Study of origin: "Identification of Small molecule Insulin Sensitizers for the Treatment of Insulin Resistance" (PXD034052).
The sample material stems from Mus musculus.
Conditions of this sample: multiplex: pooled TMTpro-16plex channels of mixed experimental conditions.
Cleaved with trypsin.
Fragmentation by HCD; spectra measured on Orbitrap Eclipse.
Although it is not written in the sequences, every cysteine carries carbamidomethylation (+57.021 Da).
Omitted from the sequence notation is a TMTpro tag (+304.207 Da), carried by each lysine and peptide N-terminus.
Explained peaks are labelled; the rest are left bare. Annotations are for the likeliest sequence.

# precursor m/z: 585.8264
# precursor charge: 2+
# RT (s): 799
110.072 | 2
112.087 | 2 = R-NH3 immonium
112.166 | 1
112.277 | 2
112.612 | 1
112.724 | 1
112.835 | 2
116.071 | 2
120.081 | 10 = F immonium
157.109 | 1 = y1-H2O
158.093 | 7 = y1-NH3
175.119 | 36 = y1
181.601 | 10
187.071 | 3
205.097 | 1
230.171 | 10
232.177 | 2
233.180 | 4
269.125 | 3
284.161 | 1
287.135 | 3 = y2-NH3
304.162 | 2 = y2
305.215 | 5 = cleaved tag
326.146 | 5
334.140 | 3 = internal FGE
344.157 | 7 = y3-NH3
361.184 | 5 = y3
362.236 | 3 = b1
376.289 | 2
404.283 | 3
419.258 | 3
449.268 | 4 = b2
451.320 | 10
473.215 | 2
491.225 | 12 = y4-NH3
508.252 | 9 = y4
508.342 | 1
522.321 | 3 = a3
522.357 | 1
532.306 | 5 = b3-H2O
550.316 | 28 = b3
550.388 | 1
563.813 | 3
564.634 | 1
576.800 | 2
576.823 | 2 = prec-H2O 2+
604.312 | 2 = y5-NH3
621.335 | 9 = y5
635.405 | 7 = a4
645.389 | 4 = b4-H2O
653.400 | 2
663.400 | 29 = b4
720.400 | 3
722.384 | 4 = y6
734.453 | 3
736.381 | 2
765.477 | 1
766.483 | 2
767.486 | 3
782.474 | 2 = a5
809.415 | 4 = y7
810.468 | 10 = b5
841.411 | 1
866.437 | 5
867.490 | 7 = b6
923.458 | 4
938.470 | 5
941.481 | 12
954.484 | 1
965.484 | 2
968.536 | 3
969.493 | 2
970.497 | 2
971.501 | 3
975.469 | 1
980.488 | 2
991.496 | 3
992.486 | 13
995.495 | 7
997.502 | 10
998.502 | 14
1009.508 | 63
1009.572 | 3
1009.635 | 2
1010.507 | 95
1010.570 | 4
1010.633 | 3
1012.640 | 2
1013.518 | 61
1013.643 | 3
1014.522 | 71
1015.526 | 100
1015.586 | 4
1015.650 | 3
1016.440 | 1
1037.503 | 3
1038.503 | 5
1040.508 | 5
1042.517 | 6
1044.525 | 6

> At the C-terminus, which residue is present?
It is arginine (R).

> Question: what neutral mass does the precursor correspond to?
Neutral mass: 1169.638 Da; formula: (m/z − 1.00728) × 2.

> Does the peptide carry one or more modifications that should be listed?
No modifications to list.

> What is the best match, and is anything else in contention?
* GSTIFGER 99%

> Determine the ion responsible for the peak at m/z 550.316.
m/z 550.316 corresponds to b3, i.e. the first 3 residues (GST), charge 1+.